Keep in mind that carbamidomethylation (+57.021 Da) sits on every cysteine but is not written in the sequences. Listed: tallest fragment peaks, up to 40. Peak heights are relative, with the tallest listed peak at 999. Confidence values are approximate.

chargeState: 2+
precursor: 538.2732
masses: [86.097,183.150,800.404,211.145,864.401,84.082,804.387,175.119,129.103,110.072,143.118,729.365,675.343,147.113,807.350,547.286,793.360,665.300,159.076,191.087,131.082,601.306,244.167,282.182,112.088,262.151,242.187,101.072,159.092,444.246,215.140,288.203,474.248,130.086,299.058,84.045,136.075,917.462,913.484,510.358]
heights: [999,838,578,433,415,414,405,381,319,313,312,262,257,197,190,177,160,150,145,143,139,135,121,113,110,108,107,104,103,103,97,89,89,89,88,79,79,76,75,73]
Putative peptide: SAIEQTEAAR
Match confidence: 0.90
Modified residues: none | Chemical formula: C43H74N14O18 | Mass error: +1.2 ppm | Backbone bonds with an ion: 5 of 9 | Precursor neutral mass: 1074.532 Da | Order not fixed by the main ion series: S1-A2, T6-A9
Assignments:
m/z 84.05: immonium E-H2O
m/z 86.10: immonium L/I
m/z 101.07: immonium Q
m/z 112.09: immonium R-NH3
m/z 131.08: a2
m/z 159.08: b2
m/z 175.12: y1
m/z 244.17: a3
m/z 547.29: y5
m/z 675.34: y6
m/z 804.39: y7
m/z 917.46: y8

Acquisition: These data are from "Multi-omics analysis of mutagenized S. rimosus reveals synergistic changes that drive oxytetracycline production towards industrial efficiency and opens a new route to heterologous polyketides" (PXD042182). The specimen is from Streptomyces rimosus subsp. rimosus. Enzymatic digestion was performed using trypsin. Spectrometer: Q Exactive HF. Fragments with a clear isotope pattern were recalculated as singly charged ions.